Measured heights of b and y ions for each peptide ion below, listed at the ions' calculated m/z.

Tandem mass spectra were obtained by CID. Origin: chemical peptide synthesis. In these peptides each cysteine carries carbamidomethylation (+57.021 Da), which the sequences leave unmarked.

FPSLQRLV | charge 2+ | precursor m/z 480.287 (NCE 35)
231.170 = 1 <y2>
245.128 = 20 <b2>
314.711 = 2 <y5++>
332.160 = 5 <b3>
358.227 = 3 <y6++>
365.206 = 4 <b6++>
387.271 = 9 <y3>
406.753 = 100 <y7++>
421.748 = 13 <b7++>
445.245 = 5 <b4>
515.330 = 26 <y4>
573.303 = 3 <b5>
628.414 = 10 <y5>
715.446 = 53 <y6>
729.404 = 2 <b6>
812.499 = 7 <y7>
842.488 = 2 <b7>

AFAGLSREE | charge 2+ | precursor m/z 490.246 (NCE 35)
148.060 = 2 <y1>
219.113 = 35 <b2>
277.103 = 4 <y2>
290.150 = 19 <b3>
317.164 = 2 <y5++>
345.674 = 1 <y6++>
347.171 = 7 <b4>
381.193 = 22 <y7++>
416.719 = 7 <b8++>
433.204 = 100 <y3>
454.727 = 8 <y8++>
460.255 = 40 <b5>
520.236 = 73 <y4>
547.287 = 7 <b6>
633.320 = 12 <y5>
690.342 = 51 <y6>
703.389 = 13 <b7>
761.379 = 73 <y7>
832.431 = 11 <b8>

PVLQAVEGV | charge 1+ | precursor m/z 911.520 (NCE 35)
304.150 = 1 <y3>
310.213 = 2 <b3>
438.271 = 18 <b4>
509.308 = 40 <b5>
602.314 = 10 <y6>
608.377 = 81 <b6>
715.398 = 13 <y7>
737.419 = 100 <b7>
794.441 = 69 <b8>
814.467 = 2 <y8>

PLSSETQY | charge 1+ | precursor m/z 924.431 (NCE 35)
298.176 = 7 <b3>
310.140 = 3 <y2>
385.208 = 8 <b4>
411.187 = 8 <y3>
514.251 = 51 <b5>
615.298 = 40 <b6>
627.262 = 7 <y5>
714.294 = 12 <y6>
743.357 = 100 <b7>
827.378 = 3 <y7>

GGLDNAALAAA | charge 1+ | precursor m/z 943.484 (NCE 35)
528.241 = 4 <b6>
599.278 = 3 <b7>
601.330 = 1 <y7>
712.362 = 21 <b8>
783.400 = 57 <b9>
854.437 = 100 <b10>
886.463 = 2 <y10>

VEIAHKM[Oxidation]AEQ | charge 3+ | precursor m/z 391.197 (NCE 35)
147.076 = 3 <y1>
229.118 = 17 <b2>
276.119 = 1 <y2>
380.176 = 6 <y6++>
415.695 = 7 <y7++>
472.237 = 100 <y8++>
513.258 = 14 <b9++>
536.758 = 52 <y9++>
622.286 = 1 <y5>